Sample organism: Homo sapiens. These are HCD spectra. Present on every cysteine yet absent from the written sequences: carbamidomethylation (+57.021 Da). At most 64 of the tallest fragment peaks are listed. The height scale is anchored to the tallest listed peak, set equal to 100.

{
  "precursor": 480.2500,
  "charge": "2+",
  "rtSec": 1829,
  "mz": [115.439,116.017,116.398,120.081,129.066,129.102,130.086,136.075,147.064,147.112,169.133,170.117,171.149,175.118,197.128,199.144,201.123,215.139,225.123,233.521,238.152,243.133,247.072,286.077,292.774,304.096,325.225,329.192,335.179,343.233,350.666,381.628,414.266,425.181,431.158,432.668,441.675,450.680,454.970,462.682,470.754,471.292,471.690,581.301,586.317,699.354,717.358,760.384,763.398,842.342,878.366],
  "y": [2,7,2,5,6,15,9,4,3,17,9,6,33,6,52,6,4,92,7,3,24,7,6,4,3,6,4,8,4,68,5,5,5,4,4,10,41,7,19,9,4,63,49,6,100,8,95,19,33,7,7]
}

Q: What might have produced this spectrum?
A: EIMDGAPVK
Probability: 90%

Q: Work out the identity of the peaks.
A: 129.066 = internal GA, 129.102 = y1-H2O, 130.086 = y1-NH3, 147.112 = y1, 169.133 = internal PV-CO, 197.128 = internal PV, 215.139 = a2, 225.123 = b2-H2O, 243.133 = b2, 247.072 = internal MD, 304.096 = internal MDG, 325.225 = y3-H2O, 343.233 = y3, 350.666 = y7-NH3^2, 414.266 = y4, 471.292 = y5, 586.317 = y6, 717.358 = y7

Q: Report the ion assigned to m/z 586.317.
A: The peak at m/z 586.317 is assigned to y6, which represents the last 6 residues (DGAPVK), charge 1+.

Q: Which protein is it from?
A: Vacuolar protein sorting-associated protein 26A (VPS26A, O75436), residues 234 to 242.

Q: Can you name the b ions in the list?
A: b2.